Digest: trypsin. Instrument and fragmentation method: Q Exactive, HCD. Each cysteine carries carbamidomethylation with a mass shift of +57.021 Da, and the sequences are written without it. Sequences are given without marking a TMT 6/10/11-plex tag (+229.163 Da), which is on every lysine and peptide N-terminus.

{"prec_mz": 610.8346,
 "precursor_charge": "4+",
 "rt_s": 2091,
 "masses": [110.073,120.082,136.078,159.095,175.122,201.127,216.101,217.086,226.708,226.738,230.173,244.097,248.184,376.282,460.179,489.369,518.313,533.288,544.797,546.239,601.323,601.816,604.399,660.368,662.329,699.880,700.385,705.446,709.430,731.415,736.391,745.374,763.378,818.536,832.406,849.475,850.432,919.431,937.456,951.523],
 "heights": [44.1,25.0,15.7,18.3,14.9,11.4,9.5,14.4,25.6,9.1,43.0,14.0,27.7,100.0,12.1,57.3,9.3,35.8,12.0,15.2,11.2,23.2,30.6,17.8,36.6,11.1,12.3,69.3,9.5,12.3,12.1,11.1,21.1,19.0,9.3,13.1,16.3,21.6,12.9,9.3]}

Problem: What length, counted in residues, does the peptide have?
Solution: It has 18 residues.

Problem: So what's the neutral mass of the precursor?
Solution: 2439.309 Da; that is (m/z − 1.00728) times 4.

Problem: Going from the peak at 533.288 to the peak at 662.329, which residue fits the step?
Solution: The spacing of 129.041 matches glutamate (E), whose residue mass is 129.043.

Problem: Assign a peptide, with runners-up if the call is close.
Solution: SSEETSSIDTNELITDLK
Assignment confidence: 99%

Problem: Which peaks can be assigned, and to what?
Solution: 201.127 -> internal SI; 216.101 -> internal TN; 217.086 -> internal SE; 230.173 -> cleaved tag; 244.097 -> internal NE; 376.282 -> y1; 460.179 -> internal DTNE; 489.369 -> y2; 533.288 -> b3; 604.399 -> y3; 662.329 -> b4; 705.446 -> y4; 745.374 -> b5-18; 763.378 -> b5; 818.536 -> y5; 832.406 -> b6-18; 919.431 -> b7-18; 937.456 -> b7